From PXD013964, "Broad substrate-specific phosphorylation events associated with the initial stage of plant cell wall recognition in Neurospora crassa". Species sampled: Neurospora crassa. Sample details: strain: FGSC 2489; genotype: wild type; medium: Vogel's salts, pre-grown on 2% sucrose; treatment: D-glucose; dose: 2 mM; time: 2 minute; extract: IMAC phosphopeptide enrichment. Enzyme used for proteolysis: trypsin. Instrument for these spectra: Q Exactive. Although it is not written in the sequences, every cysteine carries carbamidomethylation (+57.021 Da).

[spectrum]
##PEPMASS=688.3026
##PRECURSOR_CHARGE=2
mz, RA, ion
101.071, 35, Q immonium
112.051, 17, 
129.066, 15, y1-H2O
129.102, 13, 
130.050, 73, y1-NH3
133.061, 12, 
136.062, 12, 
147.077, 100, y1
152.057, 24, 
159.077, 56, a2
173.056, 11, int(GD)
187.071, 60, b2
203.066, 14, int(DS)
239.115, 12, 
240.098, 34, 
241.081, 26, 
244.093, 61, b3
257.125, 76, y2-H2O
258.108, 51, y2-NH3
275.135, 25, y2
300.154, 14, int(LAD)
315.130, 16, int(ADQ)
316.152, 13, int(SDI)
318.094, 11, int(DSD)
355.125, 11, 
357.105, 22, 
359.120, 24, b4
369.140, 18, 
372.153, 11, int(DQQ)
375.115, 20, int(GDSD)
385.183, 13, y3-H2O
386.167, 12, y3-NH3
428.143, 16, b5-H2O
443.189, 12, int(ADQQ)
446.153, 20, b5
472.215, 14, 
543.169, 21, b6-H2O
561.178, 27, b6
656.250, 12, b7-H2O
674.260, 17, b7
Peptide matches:
- DAGDSDILADQQQ [99%]
Theoretical neutral mass: 1374.5899 Da
Precursor mass error: +0.5 ppm
Intensity explained: 80%
Bonds covered: 8 of 12
Protein: Large ribosomal subunit protein eL30 (rpl-30, Q7S7F1)
Species: Neurospora crassa
Neutral mass: 1374.591 Da
Termini: one end was not made by the enzyme
Order not fixed by the main ion series: D1-A2, L8-Q11